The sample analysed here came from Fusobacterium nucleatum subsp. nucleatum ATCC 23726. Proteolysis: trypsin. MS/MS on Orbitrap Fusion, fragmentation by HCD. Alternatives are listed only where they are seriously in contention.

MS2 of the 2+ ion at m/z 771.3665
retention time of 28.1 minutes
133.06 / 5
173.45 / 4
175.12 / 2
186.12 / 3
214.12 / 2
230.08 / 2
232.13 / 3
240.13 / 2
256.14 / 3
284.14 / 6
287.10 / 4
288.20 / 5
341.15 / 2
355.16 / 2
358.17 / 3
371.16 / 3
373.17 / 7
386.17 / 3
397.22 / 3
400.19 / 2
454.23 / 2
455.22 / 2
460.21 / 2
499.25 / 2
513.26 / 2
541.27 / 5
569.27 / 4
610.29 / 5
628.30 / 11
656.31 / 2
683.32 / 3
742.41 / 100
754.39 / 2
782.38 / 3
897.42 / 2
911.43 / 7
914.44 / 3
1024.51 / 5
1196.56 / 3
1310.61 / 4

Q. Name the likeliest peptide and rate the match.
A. KEDPASPWLGDNVN
How sure: near certain, 99%
Competing matches: none found

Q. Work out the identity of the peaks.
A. y1 = 133.06 | y2-H2O = 214.12 | y2 = 232.13 | b2-H2O = 240.13 | int GDN = 287.10 | b3-H2O = 355.16 | b3 = 373.17 | int GDNV = 386.17 | int PWL = 397.22 | int LGDN = 400.19 | b5 = 541.27 | int PWLGD = 569.27 | b6-H2O = 610.29 | b6 = 628.30 | int PWLGDN = 683.32 | y8-NH3 = 897.42 | b8 = 911.43 | y8 = 914.44 | b9 = 1024.51 | b11 = 1196.56 | b12 = 1310.61

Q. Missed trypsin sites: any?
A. 1: after K1.

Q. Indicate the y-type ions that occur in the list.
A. y1, y2 and y8.

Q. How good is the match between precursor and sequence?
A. From the calculated m/z, 771.3652, an error of +1.7 ppm follows.

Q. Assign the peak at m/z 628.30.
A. At m/z 628.30: b6, corresponding to the first 6 residues (KEDPAS), charge 1+.